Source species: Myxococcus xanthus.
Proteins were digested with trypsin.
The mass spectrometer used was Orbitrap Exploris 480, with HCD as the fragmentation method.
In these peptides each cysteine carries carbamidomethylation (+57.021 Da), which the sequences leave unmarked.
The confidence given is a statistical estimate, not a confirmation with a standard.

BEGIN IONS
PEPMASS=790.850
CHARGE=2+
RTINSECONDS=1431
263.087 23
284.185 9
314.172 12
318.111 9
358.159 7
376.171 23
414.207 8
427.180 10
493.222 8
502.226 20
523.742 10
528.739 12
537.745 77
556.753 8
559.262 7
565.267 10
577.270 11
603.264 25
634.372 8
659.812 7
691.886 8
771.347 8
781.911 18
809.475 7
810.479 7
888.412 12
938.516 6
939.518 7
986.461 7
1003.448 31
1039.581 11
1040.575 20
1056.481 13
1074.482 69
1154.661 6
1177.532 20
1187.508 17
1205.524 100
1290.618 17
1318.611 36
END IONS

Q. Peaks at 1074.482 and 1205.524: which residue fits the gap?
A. The distance between the peaks is 131.042, which fits the residue mass of methionine (M), 131.040.

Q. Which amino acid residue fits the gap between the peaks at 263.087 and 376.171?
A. Here the gap is 113.084, a match for leucine or isoleucine (L/I) with its residue mass of 113.084.

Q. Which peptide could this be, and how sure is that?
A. EQRYPDVDAMLED
Confidence: very high, 99%

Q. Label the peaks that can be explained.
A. 263.087 is y2; 318.111 is int. DAM; 358.159 is y3-H2O; 376.171 is y3; 414.207 is b3; 427.180 is int. PDVD; 493.222 is b8-H2O^2+; 502.226 is b8^2+; 528.739 is b9-H2O^2+; 537.745 is b9^2+; 559.262 is b4-H2O; 577.270 is b4; 603.264 is b10^2+; 659.812 is b11^2+; 771.347 is b6-H2O; 888.412 is b7; 1003.448 is b8; 1056.481 is b9-H2O; 1074.482 is b9; 1177.532 is a10; 1187.508 is b10-H2O; 1205.524 is b10; 1290.618 is a11; 1318.611 is b11

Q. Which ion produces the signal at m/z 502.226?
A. The m/z 502.226 peak is b8^2+, meaning the first 8 residues (EQRYPDVD), charge 2+.